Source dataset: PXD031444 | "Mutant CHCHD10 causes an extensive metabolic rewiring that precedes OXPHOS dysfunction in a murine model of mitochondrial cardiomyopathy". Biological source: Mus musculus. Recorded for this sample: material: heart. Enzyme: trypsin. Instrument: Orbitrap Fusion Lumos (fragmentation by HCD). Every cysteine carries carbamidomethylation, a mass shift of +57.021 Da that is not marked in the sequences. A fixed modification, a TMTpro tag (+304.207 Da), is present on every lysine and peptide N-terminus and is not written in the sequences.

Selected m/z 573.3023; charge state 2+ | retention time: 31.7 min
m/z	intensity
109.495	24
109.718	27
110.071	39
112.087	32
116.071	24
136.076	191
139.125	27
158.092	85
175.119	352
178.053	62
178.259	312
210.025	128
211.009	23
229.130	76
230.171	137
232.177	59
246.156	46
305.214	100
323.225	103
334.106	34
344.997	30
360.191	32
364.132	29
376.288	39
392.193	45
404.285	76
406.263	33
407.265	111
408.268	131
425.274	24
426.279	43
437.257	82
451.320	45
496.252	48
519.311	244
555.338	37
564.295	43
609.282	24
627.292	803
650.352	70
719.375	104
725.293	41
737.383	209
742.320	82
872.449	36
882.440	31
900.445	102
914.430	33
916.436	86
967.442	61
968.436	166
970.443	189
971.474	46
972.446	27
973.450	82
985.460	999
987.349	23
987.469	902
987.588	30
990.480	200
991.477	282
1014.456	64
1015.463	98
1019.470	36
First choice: VDMSYAR, 99%
Modified residues: only the fixed ones | Elemental formula: C43[13C]7H81N11[15N]2O15S | Monoisotopic mass: 1144.5871 Da | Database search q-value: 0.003 | Source protein: Prostaglandin reductase-3 (Ptgr3, Q8BGC4) | Position in protein: 13-19 | Cleavage: one end was not made by the enzyme | Stretches of unproven order: none
Peak annotations:
112.087	Imm-R-NH3
136.076	Imm-Y
158.092	y1-NH3
175.119	y1
229.130	y2-NH3
246.156	y2
305.214	intact tag
334.106	int DMS
376.288	a1
392.193	y3-NH3
404.285	b1
496.252	y4
519.311	b2
564.295	p-H2O^2
609.282	y5-H2O
627.292	y5
650.352	b3
719.375	b4-H2O
725.293	y6-NH3
737.383	b4
742.320	y6
872.449	a5
882.440	b5-H2O
900.445	b5